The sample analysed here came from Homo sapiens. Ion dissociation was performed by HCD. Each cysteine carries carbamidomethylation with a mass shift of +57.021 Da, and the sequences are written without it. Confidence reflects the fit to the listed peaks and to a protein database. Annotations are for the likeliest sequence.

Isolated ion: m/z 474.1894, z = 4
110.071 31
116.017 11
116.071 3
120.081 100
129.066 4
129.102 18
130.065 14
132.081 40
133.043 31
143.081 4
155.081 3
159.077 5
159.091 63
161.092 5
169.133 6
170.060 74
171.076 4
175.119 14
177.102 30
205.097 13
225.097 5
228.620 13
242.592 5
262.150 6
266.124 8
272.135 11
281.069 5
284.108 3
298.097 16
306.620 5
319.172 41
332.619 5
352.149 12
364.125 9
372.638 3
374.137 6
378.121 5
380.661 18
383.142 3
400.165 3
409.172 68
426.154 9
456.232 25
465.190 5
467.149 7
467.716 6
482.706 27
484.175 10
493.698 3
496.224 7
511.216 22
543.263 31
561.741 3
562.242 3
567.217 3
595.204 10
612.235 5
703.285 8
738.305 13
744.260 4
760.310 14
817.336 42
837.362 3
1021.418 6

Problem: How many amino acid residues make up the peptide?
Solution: Number of residues: 16.

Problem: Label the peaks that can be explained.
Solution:
  110.071 imm H
  120.081 imm F
  133.043 imm C(cam)
  159.077 int. TG
  159.091 imm W
  175.119 y1
  177.102 int. GF-CO
  205.097 int. GF
  225.097 int. SH
  228.620 y4^2+
  242.592 b3^2+
  262.150 y2
  266.124 int. HQ
  272.135 y5^2+
  298.097 int. CH
  306.620 b4^2+
  319.172 y3
  352.149 y6^2+
  378.121 b5-NH3^2+
  380.661 y7^2+
  400.165 y8-H2O^2+
  409.172 y8^2+
  426.154 int. CHQ
  456.232 y4
  482.706 y9^2+
  484.175 b3
  511.216 y10^2+
  543.263 y5
  561.741 y11^2+
  562.242 y11^2+ isotope
  595.204 b4-NH3
  612.235 b4
  760.310 y7
  817.336 y8
  1021.418 y10

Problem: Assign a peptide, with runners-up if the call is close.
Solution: WCHQCTGFGGCSHGSR
ID confidence: secure
Competing matches: nothing close

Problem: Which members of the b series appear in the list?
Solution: b3 and b4.

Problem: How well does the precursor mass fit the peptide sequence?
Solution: m/z (calc) = 474.1886; error = +1.7 ppm.

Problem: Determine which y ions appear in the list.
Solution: y1, y2, y3, y4, y5, y6, y7, y8, y9, y10 and y11.